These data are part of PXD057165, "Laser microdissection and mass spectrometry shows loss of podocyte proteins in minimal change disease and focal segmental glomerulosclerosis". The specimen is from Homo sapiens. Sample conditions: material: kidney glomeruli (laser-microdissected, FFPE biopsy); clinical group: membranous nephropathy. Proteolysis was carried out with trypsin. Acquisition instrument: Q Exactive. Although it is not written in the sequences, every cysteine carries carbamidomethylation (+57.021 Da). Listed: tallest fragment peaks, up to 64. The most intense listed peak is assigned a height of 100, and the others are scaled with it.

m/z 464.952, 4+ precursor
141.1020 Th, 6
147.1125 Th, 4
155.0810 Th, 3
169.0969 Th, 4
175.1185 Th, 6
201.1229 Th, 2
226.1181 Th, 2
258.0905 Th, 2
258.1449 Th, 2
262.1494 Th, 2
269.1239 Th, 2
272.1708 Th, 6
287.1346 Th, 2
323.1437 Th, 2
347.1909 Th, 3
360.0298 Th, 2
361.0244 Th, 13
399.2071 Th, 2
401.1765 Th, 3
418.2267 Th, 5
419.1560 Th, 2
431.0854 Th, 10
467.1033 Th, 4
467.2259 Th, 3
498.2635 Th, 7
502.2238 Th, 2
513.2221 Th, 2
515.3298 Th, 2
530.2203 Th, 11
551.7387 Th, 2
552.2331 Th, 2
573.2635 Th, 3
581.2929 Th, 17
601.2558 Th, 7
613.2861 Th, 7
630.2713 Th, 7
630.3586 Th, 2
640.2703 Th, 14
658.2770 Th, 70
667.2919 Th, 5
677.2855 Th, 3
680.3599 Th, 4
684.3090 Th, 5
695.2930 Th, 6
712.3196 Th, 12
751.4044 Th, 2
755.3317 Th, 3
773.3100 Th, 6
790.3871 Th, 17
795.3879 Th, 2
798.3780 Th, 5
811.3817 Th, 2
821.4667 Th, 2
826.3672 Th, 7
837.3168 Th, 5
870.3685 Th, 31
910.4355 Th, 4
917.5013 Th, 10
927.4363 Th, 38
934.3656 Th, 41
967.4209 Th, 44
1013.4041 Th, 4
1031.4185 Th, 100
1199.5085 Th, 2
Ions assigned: y1 = 175.12 | y2 = 262.15 | y3 = 399.21 | y5 = 677.29 | y6 = 837.32 | y6++ = 419.16 | y7 = 934.37 | y8 = 1031.42 | y10 = 1199.51 | b3 = 401.18 | b4 = 530.22 | b5 = 601.26 | b6 = 658.28 | b7 = 755.33 | b8 = 826.37 | y4-NH3 = 513.22 | y5-CH4SO = 613.29 | y7-CH4SO = 870.37 | y8-CH4SO = 967.42 | y8-H2O = 1013.40 | b2-NH3 = 269.12 | b6-H2O = 640.27 | b10-NH3++ = 502.22 | a5 = 573.26 | int. PA-CO = 141.10 | int. GP = 155.08 | int. PA = 169.10 | int. AGP = 226.12 | int. PC = 258.09
Putative peptide: ERDEAGPAPPCM(+15.99)MHSR
Est. probability: 0.70
Alternative assignments: ERDEAGPAPPCMM(+15.99)HSR (prob. 0.30)
The peaks do not settle the modification site.
From protein: Tubulointerstitial nephritis antigen-like (TINAGL1, Q9GZM7)
Organism: Homo sapiens
Precursor neutral mass: 1855.779 Da